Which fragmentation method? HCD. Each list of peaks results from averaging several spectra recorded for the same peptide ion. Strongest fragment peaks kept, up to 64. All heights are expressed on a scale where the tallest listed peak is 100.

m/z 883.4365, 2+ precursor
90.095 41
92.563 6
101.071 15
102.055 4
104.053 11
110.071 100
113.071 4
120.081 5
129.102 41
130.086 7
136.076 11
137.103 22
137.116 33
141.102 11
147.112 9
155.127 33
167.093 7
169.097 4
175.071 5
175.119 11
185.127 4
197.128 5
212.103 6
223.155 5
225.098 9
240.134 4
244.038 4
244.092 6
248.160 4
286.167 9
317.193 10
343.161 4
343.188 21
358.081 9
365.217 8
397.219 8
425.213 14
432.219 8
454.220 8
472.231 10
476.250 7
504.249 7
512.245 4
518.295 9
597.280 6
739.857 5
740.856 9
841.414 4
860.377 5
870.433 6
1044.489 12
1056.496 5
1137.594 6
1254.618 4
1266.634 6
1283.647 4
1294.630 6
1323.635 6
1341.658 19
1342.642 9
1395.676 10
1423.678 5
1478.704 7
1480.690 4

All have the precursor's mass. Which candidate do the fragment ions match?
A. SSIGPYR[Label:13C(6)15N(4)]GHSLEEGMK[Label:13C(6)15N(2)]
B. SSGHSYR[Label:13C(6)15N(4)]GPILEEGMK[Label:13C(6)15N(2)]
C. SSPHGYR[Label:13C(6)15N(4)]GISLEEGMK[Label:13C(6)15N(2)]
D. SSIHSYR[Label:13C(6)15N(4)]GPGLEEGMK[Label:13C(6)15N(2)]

Candidate D: SSIHSYR[Label:13C(6)15N(4)]GPGLEEGMK[Label:13C(6)15N(2)].

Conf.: confident
Annotated peaks: 102.055 is imm. E, 104.053 is imm. M, 110.071 is imm. H, 136.076 is imm. Y, 137.116 is y1-H2O, 155.127 is y1, 175.071 is b2, 212.103 is internal GPG, 225.098 is internal HS, 286.167 is y2, 343.188 is y3, 397.219 is a4, 425.213 is b4, 454.220 is y4-H2O, 472.231 is y4, 512.245 is b5, 739.857 is y13++, 740.856 is b14++, 841.414 is b7, 1254.618 is y11, 1266.634 is a12, 1294.630 is b12, 1323.635 is y12-H2O, 1341.658 is y12, 1342.642 is y12 M+1, 1395.676 is a13, 1423.678 is b13, 1478.704 is y13, 1480.690 is b14